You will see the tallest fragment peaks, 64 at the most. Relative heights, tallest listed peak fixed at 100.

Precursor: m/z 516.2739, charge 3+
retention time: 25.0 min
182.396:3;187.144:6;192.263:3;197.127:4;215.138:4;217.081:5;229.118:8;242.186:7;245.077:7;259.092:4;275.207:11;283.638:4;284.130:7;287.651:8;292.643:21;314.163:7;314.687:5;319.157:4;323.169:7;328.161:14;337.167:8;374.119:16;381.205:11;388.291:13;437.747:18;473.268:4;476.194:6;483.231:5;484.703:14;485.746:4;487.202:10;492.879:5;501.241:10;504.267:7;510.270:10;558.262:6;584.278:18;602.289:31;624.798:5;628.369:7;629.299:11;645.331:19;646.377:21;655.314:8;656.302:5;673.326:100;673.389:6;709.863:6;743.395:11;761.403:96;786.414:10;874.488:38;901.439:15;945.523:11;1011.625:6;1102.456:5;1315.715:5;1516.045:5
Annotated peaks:
275.21 → y2 +KK
388.29 → y3 +L
646.38 → y5 +EE
761.40 → y6 +D
381.21 → y6++
874.49 → y7 +L
437.75 → y7++
945.52 → y8 +A
473.27 → y8++
501.24 → b4
602.29 → b5 +T
673.33 → b6 +A
337.17 → b6++
786.41 → b7 +L
901.44 → b8 +D
628.37 → y5-H2O
314.69 → y5-H2O++
743.40 → y6-H2O
483.23 → b4-H2O
584.28 → b5-H2O
292.64 → b5-H2O++
655.31 → b6-H2O
656.30 → b6-NH3
328.16 → b6-H2O++
645.33 → a6
510.27 → parent-H2O+++
217.08 → internal-DT
229.12 → internal-LD
242.19 → internal-LK
245.08 → internal-DE
259.09 → internal-EE
374.12 → internal-DEE
487.20 → internal-LDEE
Call: QRDTTALDEELKK
Probability: 0.99
Modifications: none
Molecular formula: C64H111N19O25
Theoretical neutral mass: 1545.7999 Da
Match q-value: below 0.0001
Protein match: Vacuolar ATP synthase subunit d-like protein (CTHT_0033890, G0S621)

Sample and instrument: Biological source: Thermochaetoides thermophila. Sample conditions: material: purified mitochondrial complex I. Digestion of the proteins employed trypsin. Spectra were recorded on Orbitrap Fusion Lumos using HCD fragmentation.